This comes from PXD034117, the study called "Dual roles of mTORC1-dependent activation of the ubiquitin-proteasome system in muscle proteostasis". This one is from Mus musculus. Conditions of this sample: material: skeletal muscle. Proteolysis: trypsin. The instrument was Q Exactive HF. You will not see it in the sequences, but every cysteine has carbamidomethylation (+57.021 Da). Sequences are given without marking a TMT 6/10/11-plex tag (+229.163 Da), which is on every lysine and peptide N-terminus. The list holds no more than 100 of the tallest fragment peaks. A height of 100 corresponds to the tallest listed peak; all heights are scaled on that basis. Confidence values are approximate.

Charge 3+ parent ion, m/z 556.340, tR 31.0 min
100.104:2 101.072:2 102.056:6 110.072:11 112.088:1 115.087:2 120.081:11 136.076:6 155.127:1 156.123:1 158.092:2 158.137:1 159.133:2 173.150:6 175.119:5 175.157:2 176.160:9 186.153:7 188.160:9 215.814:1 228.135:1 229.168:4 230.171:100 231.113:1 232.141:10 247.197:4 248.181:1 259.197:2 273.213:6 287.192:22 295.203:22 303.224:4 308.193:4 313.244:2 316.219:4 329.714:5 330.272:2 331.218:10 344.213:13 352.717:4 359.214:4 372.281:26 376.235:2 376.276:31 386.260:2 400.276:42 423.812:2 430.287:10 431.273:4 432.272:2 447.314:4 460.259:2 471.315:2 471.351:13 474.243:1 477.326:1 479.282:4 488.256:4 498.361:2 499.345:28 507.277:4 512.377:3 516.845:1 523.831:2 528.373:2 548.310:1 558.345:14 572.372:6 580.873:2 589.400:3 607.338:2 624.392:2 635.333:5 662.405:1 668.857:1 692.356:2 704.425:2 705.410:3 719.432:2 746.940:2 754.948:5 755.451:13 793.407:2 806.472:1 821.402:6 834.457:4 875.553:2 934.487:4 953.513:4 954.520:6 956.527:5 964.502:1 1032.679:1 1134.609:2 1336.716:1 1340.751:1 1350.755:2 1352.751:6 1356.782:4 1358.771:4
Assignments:
m/z 376.276: y1
m/z 423.812: y3(2+)
m/z 1032.679: y5
m/z 516.845: y5(2+)
m/z 580.873: y6(2+)
m/z 662.405: y7(2+)
m/z 344.213: b1
m/z 507.277: b2
m/z 635.333: b3
m/z 692.356: b4
m/z 821.402: b5
m/z 934.487: b6
m/z 316.219: a1
m/z 479.282: a2
m/z 607.338: a3
m/z 793.407: a5
m/z 101.072: imm. Q
m/z 102.056: imm. E
m/z 136.076: imm. Y
m/z 230.171: tag ion
Rank 1: NYQGELKK - 90%
Molecular formula: C67[13C]12H130N15[15N]3O20
Monoisotopic mass: 1666.0022 Da
Share of listed intensity explained: 32%
Bonds covered: 7 of 7
Organism: Mus musculus
Precursor neutral mass: 1665.998 Da
Stretches of unproven order: none